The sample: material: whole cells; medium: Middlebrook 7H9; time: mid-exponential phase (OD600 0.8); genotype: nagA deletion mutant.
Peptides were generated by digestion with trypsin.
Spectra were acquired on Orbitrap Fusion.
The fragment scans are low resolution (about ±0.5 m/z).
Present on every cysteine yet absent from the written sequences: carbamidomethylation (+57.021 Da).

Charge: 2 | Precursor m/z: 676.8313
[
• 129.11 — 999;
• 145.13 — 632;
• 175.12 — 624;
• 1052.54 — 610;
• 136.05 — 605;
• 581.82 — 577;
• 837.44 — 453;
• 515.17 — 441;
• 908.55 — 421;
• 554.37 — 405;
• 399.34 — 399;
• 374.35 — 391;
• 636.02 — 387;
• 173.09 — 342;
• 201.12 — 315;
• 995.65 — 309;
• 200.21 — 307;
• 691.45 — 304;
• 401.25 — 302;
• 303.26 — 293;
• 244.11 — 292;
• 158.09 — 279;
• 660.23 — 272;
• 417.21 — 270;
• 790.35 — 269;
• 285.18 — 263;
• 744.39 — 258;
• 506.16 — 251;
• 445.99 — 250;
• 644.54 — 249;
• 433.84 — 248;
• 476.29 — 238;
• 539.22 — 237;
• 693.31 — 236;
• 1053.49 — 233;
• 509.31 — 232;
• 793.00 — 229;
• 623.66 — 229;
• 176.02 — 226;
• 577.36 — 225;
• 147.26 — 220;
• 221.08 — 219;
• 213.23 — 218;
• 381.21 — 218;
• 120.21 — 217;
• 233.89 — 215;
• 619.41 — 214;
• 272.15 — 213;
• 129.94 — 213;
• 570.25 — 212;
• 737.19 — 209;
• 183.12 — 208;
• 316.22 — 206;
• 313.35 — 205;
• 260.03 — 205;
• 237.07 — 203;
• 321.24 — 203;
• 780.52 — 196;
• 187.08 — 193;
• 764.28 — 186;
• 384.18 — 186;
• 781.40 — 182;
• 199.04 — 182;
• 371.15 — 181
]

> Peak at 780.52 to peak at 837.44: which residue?
The separation is 56.92, consistent with glycine (G) at residue mass 57.02.

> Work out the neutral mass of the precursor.
1351.648 Da; that is (m/z − 1.00728) times 2.

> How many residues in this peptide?
The peptide is 15 residues long.

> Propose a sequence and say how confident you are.
1) TAQGSAGSGGGLFSR 99%

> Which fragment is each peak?
  120.21 immonium F
  145.13 a2
  158.09 y1-NH3
  173.09 b2
  175.12 y1
  244.11 y2-H2O
  417.21 a5
  660.23 b8
  693.31 y7
  780.52 y8
  837.44 y9
  908.55 y10
  995.65 y11
  1052.54 y12
  1053.49 y12 13C

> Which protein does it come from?
Chaperone protein DnaJ (dnaJ2, I7GCC0), residues 359 to 373.